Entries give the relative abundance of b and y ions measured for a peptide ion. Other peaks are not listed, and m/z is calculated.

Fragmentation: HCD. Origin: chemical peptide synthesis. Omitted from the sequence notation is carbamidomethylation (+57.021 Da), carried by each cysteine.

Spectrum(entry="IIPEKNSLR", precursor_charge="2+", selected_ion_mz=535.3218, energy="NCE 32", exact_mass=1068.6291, msms=[(956.552, 0.01, "y8"), (843.468, 0.52, "y7"), (746.416, 0.08, "y6"), (617.373, 0.14, "y5"), (489.278, 0.05, "y4"), (478.780, 0.04, "y8 2+"), (422.238, 1.00, "y7 2+"), (375.235, 0.01, "y3"), (373.711, 0.02, "y6 2+"), (309.190, 0.02, "y5 2+"), (288.203, 0.01, "y2"), (227.175, 0.06, "b2"), (175.119, 0.02, "y1")])

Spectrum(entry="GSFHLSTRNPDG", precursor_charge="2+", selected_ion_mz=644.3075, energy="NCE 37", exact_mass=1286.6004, msms=[(1143.554, 0.02, "y10"), (1000.496, 0.05, "b9"), (996.486, 0.23, "y9"), (886.453, 0.01, "b8"), (859.427, 0.94, "y8"), (746.343, 1.00, "y7"), (730.352, 0.01, "b7"), (659.311, 0.12, "y6"), (629.304, 0.02, "b6"), (615.797, 0.01, "y11 2+"), (606.791, 0.02, "b11 2+"), (558.263, 0.04, "y5"), (549.278, 0.01, "b10 2+"), (542.272, 0.09, "b5"), (500.752, 0.03, "b9 2+"), (498.746, 0.23, "y9 2+"), (443.730, 0.03, "b8 2+"), (429.188, 0.23, "b4"), (402.162, 0.02, "y4"), (288.119, 0.17, "y3"), (191.066, 0.01, "y2"), (145.061, 0.01, "b2")])

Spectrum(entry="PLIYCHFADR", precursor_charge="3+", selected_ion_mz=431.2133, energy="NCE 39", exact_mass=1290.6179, msms=[(968.404, 0.39, "y7"), (805.341, 0.41, "y6"), (645.310, 0.49, "y5"), (541.248, 0.03, "y8 2+"), (508.251, 0.73, "y4"), (484.706, 0.12, "y7 2+"), (403.174, 0.18, "y6 2+"), (361.183, 0.33, "y3"), (324.228, 0.07, "b3"), (323.159, 0.32, "y5 2+"), (290.146, 0.07, "y2"), (211.144, 0.33, "b2"), (181.095, 0.20, "y3 2+"), (175.119, 1.00, "y1")])

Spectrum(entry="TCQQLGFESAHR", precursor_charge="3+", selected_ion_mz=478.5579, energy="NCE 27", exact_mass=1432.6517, msms=[(916.464, 0.22, "y8"), (835.377, 0.08, "b7"), (803.379, 0.74, "y7"), (746.358, 0.38, "y6"), (688.308, 0.33, "b6"), (666.809, 0.32, "y11 2+"), (631.287, 0.11, "b5"), (599.290, 0.84, "y5"), (586.794, 0.39, "y10 2+"), (522.765, 0.17, "y9 2+"), (518.203, 0.49, "b4"), (470.247, 1.00, "y4"), (458.735, 0.30, "y8 2+"), (402.193, 0.39, "y7 2+"), (390.144, 0.10, "b3"), (383.215, 0.23, "y3"), (373.683, 0.25, "y6 2+"), (312.178, 0.18, "y2"), (300.148, 0.11, "y5 2+"), (262.086, 0.47, "b2"), (235.627, 0.12, "y4 2+"), (175.119, 0.23, "y1")])

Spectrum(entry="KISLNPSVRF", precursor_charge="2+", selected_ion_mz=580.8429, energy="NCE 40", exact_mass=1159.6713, msms=[(1032.584, 0.29, "y9"), (919.500, 1.00, "y8"), (839.499, 0.01, "b8"), (832.468, 0.18, "y7"), (719.383, 0.28, "y6"), (605.341, 0.61, "y5"), (556.345, 0.02, "b5"), (508.288, 0.04, "y4"), (498.303, 0.01, "b9 2+"), (442.302, 0.02, "b4"), (421.256, 0.05, "y3"), (329.218, 0.05, "b3"), (322.187, 0.07, "y2"), (303.174, 0.03, "y5 2+"), (242.186, 0.14, "b2"), (166.086, 0.04, "y1")])

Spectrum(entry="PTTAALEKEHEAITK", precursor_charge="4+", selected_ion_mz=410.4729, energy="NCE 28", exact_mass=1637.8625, msms=[(955.521, 0.06, "y8"), (827.426, 0.16, "y7"), (720.888, 0.12, "y13 2+"), (698.383, 0.17, "y6"), (696.362, 0.05, "b13 2+"), (670.364, 1.00, "y12 2+"), (639.820, 0.22, "b12 2+"), (634.846, 0.72, "y11 2+"), (604.301, 0.07, "b11 2+"), (599.327, 0.60, "y10 2+"), (561.324, 0.30, "y5"), (555.314, 0.07, "b6"), (542.785, 0.77, "y9 2+"), (539.780, 0.26, "b10 2+"), (514.611, 0.35, "y14 3+"), (498.260, 0.09, "b14 3+"), (480.928, 0.28, "y13 3+"), (478.264, 0.45, "y8 2+"), (464.577, 0.07, "b13 3+"), (447.245, 0.14, "y12 3+"), (442.230, 0.60, "b5"), (432.282, 0.42, "y4"), (426.882, 0.26, "b12 3+"), (423.566, 0.08, "y11 3+"), (406.729, 0.04, "b8 2+"), (403.203, 0.34, "b11 3+"), (399.887, 0.19, "y10 3+"), (371.193, 0.44, "b4"), (362.193, 0.05, "y9 3+"), (361.245, 0.22, "y3"), (360.189, 0.27, "b10 3+"), (349.695, 0.09, "y6 2+"), (319.178, 0.03, "y8 3+"), (300.155, 0.11, "b3"), (248.160, 0.68, "y2"), (199.108, 0.21, "b2"), (147.113, 0.42, "y1")])

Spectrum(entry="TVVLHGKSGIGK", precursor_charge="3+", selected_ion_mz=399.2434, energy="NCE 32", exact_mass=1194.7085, msms=[(995.600, 0.01, "y10"), (896.531, 0.02, "y9"), (879.505, 0.01, "b9"), (783.447, 0.17, "y8"), (646.388, 0.32, "y7"), (589.367, 0.04, "y6"), (547.838, 0.04, "y11 2+"), (525.309, 0.01, "b11 2+"), (498.303, 0.22, "y10 2+"), (461.272, 0.10, "y5"), (448.769, 0.22, "y9 2+"), (392.227, 1.00, "y8 2+"), (374.240, 0.03, "y4"), (368.229, 0.01, "b7 2+"), (323.698, 0.01, "y7 2+"), (317.218, 0.02, "y3"), (300.192, 0.02, "b3"), (295.187, 0.01, "y6 2+"), (204.134, 0.18, "y2"), (201.123, 0.18, "b2"), (159.113, 0.01, "y3 2+"), (147.113, 0.07, "y1")])

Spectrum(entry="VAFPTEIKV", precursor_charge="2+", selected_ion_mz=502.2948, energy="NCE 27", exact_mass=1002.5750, msms=[(904.514, 0.27, "y8"), (833.477, 0.59, "y7"), (758.408, 0.03, "b7"), (686.408, 1.00, "y6"), (645.324, 0.01, "b6"), (589.356, 0.07, "y5"), (488.308, 0.02, "y4"), (417.242, 0.68, "y7 2+"), (359.265, 0.05, "y3"), (343.708, 0.27, "y6 2+"), (318.181, 0.13, "b3"), (246.181, 0.06, "y2"), (171.113, 0.37, "b2"), (118.086, 0.04, "y1")])